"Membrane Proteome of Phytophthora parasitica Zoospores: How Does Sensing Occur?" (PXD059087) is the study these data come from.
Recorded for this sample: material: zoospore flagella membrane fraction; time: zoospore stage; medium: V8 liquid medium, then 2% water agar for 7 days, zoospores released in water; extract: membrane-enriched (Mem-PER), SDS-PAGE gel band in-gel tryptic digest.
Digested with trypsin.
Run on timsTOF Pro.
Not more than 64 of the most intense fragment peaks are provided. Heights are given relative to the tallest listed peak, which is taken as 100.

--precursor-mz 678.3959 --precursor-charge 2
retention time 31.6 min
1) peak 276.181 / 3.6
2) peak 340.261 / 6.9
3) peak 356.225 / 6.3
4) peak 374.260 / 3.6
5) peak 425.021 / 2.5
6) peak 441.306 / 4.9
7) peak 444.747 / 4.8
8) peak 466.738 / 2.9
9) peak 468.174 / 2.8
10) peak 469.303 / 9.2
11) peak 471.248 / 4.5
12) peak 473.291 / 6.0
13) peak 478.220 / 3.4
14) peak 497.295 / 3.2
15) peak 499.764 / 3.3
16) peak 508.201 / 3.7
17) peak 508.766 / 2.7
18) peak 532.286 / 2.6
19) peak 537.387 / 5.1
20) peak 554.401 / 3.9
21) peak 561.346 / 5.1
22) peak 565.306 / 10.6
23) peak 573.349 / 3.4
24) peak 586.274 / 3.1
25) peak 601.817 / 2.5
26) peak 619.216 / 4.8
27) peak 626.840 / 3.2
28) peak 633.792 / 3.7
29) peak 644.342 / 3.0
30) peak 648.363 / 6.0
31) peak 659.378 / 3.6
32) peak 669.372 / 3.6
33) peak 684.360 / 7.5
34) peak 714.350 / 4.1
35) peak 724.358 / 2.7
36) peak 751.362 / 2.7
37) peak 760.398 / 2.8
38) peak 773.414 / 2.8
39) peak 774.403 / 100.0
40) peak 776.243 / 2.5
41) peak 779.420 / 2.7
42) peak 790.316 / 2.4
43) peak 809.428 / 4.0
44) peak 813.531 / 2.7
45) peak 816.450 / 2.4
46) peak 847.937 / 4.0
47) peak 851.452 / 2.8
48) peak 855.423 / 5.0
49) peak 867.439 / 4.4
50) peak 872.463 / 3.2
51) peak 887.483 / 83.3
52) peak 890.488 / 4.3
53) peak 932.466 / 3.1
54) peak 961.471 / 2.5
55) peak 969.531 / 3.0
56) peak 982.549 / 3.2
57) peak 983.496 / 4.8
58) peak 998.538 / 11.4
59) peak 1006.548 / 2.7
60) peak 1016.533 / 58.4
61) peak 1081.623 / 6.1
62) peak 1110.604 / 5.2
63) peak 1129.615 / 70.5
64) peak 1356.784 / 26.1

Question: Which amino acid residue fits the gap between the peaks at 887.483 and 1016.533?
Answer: The match is glutamate (E): gap 129.050, residue mass 129.043.

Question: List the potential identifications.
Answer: LILELN(deam)GEVVQK (prob. 99%)

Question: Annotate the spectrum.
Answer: b_3 340.261, a_4 441.306, b_4 469.303, int(LELN(deam)) 471.248, y_9-H2O²⁺ 499.764, y_9²⁺ 508.766, y_10²⁺ 565.306, y_6 659.378, y_7 774.403, y_8 887.483, b_9 982.549, y_9 1016.533, b_10 1081.623, y_10 1129.615